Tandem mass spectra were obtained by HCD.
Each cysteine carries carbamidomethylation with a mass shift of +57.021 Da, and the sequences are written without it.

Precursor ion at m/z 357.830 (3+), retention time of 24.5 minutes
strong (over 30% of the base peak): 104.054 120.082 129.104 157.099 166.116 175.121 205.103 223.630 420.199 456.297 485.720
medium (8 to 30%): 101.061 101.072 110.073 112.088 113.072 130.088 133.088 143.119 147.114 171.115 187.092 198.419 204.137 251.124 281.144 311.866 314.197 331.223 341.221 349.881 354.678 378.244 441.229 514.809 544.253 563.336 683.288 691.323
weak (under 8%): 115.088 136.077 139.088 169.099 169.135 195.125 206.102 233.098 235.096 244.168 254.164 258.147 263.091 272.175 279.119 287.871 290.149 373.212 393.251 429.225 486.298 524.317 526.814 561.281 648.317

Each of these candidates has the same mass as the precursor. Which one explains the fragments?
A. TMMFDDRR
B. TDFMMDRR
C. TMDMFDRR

The answer is A, TMMFDDRR. Ion types: b and y; matched: 10 for A, 5 for B and 7 for C.

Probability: 99%
Annotation:
immonium M	104.054
immonium R-NH3	112.088
immonium F	120.082
y2^2	166.116
y1	175.121
a2	205.103
y3^2	223.630
b2	233.098
int MM-CO	235.096
int MF-CO	251.124
int MM	263.091
int MF	279.119
y4^2	281.144
y2-NH3	314.197
y2	331.223
y5^2	354.678
y6^2	420.199
y3-NH3	429.225
y7^2	485.720
y4-NH3	544.253
y4	561.281
y5-NH3	691.323